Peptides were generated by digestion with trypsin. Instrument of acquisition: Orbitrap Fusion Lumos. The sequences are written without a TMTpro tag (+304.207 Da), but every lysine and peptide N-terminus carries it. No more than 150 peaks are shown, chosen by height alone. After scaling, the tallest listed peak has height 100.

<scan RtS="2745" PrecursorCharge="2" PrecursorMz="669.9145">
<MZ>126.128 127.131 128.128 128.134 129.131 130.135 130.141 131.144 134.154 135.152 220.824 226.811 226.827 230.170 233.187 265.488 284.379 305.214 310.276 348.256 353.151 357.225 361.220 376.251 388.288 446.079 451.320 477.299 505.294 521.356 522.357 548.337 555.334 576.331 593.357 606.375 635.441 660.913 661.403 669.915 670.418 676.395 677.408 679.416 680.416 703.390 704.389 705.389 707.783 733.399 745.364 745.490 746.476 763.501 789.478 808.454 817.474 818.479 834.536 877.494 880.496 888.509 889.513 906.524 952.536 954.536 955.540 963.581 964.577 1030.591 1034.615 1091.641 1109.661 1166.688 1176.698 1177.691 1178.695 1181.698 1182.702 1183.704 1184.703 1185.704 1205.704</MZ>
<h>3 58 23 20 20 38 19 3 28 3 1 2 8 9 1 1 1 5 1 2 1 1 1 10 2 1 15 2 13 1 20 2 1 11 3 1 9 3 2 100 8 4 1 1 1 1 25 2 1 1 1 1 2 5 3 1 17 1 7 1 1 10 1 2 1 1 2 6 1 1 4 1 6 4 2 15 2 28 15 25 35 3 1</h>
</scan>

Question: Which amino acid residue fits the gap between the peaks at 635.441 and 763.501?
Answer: Observed difference: 128.060. Matching residue: glutamine (Q). Residue mass: 128.059.

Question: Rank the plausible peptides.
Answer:
- AEAQIAK, probability 99%

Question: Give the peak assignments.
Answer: precursor²⁺ = 669.915, tag reporter = 127.131, tag reporter = 130.135, tag reporter = 134.154, b4 = 704.389, tag reporter = 128.128, tag reporter = 128.134, tag reporter = 129.131, y2 = 522.357, tag reporter = 130.141, b5 = 817.474, y1 = 451.320, b2 = 505.294, b3 = 576.331, b6 = 888.509, b1 = 376.251, y3 = 635.441, precursor²⁺ iso1 = 670.418, y5 = 834.536, y6 = 963.581, y4 = 763.501, tag ion = 305.214, a4 = 676.395, tag reporter = 126.128, tag reporter = 135.152, a5 = 789.478, precursor-H2O²⁺ = 660.913, tag reporter = 131.144, a2 = 477.299, precursor-NH3²⁺ = 661.403, b4 iso1 = 705.389, a1 = 348.256, a3 = 548.337, y4-NH3 = 746.476, b6 iso1 = 889.513, y4-H2O = 745.490, b5 iso1 = 818.479, y6 iso1 = 964.577

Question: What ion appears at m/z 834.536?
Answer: The identity of the m/z 834.536 peak is y5: the last 5 residues (AQIAK), charge 1+.

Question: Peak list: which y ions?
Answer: y1, y2, y3, y4, y5 and y6.

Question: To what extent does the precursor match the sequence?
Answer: m/z calculated: 669.9155. Resulting error: -1.5 ppm.